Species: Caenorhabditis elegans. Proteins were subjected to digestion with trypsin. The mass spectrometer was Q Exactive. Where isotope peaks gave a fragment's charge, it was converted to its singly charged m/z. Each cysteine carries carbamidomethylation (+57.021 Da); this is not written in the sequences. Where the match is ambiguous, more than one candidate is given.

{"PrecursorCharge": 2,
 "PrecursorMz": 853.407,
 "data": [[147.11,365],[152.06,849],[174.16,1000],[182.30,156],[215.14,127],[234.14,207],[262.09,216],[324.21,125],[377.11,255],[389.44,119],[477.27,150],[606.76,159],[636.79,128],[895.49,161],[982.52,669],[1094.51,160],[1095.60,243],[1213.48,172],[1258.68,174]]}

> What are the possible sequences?
TCDAYISSAFITQTK (confident, 99%)

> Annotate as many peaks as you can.
982.52,y9
147.11,y1
377.11,b3
1095.60,y10
262.09,b2
1258.68,y11
895.49,y8
477.27,y4
215.14,int(IT)

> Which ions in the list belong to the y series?
y1, y4, y8, y9, y10 and y11.

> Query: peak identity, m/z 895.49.
Peak m/z 895.49 -> y8: the last 8 residues (SAFITQTK), charge 1+.

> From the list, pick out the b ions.
b2 and b3.

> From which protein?
Nuclear exosome regulator NRDE2 (nrde-2, G5EG51), residues 227 to 241.